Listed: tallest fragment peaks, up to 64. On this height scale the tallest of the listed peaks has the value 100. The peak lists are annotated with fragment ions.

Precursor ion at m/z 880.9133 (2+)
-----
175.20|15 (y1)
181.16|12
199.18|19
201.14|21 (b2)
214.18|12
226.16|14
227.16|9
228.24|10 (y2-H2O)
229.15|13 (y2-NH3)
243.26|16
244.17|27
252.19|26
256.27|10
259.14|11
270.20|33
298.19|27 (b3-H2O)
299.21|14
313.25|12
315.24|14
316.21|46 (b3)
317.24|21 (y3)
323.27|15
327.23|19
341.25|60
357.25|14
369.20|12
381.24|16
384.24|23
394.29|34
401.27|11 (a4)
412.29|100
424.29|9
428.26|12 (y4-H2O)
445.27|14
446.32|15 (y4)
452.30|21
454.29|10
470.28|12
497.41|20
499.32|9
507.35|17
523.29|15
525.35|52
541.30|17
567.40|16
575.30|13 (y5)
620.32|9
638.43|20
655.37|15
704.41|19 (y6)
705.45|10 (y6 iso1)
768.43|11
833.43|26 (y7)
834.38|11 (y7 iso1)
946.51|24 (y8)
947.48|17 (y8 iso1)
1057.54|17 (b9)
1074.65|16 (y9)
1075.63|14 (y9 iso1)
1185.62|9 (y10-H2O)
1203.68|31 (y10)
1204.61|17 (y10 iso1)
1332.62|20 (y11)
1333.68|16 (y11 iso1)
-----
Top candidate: ISDLEEQLEEEEAAR 99%
Mods: none
Elemental formula: C72H117N19O32
Precursor mass error: +0.5 ppm
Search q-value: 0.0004
Observed mass: 1759.812 Da
Cleavage: one end was not made by the enzyme
Residues the ladder does not order: I1-S2

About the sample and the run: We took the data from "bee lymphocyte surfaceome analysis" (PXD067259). The material is from Apis mellifera. Recorded for this sample: material: hemocytes; extract: cell-surface tryptic shaving peptides. Protein cleavage by trypsin. Instrument and fragmentation method: Orbitrap Exploris 240, HCD. Fragment tolerance: 0.5 m/z.